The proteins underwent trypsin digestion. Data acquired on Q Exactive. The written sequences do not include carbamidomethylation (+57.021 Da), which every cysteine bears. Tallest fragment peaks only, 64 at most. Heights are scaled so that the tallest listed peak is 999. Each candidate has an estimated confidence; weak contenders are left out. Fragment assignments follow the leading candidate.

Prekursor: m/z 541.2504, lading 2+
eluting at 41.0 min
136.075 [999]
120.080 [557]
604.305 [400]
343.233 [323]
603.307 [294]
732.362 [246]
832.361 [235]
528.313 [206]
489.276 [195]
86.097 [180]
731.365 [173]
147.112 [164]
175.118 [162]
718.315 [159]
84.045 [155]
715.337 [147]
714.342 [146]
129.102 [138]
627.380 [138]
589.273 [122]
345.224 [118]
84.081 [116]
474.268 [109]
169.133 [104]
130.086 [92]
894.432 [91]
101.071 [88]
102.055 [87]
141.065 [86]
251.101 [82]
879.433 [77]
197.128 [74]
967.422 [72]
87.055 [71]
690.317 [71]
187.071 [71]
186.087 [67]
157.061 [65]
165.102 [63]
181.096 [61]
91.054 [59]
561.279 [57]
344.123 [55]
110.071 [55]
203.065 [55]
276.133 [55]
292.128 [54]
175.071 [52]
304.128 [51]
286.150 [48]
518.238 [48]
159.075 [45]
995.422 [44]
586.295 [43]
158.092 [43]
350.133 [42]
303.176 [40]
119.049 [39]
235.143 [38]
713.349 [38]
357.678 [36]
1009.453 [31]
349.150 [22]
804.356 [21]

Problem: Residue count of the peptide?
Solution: 9 residues in total.

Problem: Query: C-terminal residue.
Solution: Arginine, symbol R.

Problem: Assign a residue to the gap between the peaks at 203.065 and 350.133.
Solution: That is a gap of 147.068, so it matches phenylalanine (F) (residue mass 147.068).

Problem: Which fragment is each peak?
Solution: 175.12 is y1 +R | 303.18 is y2 +Q | 489.28 is y4 +SV | 604.31 is y5 +D | 732.36 is y6 +Q | 879.43 is y7 +F | 203.07 is b2 +SD | 350.13 is b3 +F | 158.09 is y1-NH3 | 286.15 is y2-NH3 | 586.30 is y5-H2O | 714.34 is y6-H2O | 715.34 is y6-NH3 | 357.68 is y6-H2O^2 | 175.07 is a2 | 84.05 is imm. Q-NH3 | 101.07 is imm. Q | 120.08 is imm. F

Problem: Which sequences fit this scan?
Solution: SDFQDSVQR, 99%
Apparently also in the isolation window: MRETAENYVGQPVK (3+, m/z 541.27): 147.11 is y1 | 343.23 is y3 | 518.24 is b4 | 528.31 is y5 | 589.27 is b5 | 627.38 is y6 | 718.32 is b6 | 832.36 is b7 | 995.42 is b8